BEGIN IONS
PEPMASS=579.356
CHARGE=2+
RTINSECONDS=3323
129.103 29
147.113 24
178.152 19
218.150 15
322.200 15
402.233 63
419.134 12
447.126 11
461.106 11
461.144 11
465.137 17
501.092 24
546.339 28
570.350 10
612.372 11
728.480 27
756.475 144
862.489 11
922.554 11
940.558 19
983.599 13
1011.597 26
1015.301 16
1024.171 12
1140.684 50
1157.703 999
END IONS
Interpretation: RIYIPLPSAK [0.99]
Mods: none
Cleavages seen: 5 of 9
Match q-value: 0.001
Protein: Katanin p60 ATPase-containing subunit A1 (KATNA1, O75449)
Residues: 376-385
Taxon: Homo sapiens
Measured neutral mass: 1156.697 Da
Order taken from the database: R1-I4, P7-S8
Interpreted peaks: y1 = 147.113; y2 = 218.150; y4 = 402.233; y6 = 612.372; b4 = 546.339; b5++ = 322.200; b6 = 756.475; b8 = 940.558; b9 = 1011.597; y1-H2O = 129.103; y9-H2O = 983.599; b8-H2O = 922.554; a6 = 728.480; parent-H2O++ = 570.350; parent = 1157.703

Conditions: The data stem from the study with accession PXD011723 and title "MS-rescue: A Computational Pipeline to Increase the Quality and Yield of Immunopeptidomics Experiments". Organism of origin: Homo sapiens. Data were acquired on peptides that had not been treated with a protease. The instrument used was Orbitrap Fusion Lumos.